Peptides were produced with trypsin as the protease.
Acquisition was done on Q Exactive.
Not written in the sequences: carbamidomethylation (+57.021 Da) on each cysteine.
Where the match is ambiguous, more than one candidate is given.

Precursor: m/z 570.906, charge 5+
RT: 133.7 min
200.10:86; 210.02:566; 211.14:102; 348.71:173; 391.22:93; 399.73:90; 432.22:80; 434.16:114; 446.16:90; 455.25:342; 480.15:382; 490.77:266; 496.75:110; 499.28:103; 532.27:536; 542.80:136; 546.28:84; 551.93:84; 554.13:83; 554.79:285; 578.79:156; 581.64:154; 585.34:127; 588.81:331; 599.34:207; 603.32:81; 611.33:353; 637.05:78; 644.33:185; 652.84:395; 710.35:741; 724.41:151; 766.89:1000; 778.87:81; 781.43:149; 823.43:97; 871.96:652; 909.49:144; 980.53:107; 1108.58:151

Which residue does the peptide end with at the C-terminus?
Arginine, i.e. R.

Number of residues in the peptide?
26 residues long.

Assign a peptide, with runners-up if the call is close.
1) VGRPSNIGQAQPIIDQLAEEARAFNR | 0.99

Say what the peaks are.
766.89  y13++
710.35  y12++
871.96  y15++
532.27  y9++
652.84  y11++
611.33  b6
455.25  b9++
588.81  y10++
554.79  b11++
490.77  b10++
644.33  y11-NH3++
581.64  y15+++
1108.58  b11
724.41  b7
781.43  b8
909.49  b9
496.75  y8++
980.53  b10
211.14  PI internal
823.43  y14++
391.22  b8++
200.10  QA internal
546.28  b11-NH3++
603.32  b12++
432.22  y7++

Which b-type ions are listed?
b6, b7, b8, b9, b10, b11 and b12.

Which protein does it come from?
Poly(U)-binding-splicing factor PUF60 (PUF60, Q9UHX1, Homo sapiens), residues 202 to 227 (shared; other genes: 1).

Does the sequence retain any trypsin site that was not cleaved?
1, C-terminal to R22.

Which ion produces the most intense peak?
For m/z 766.89, the assignment is y13++: the last 13 residues (IDQLAEEARAFNR), charge 2+.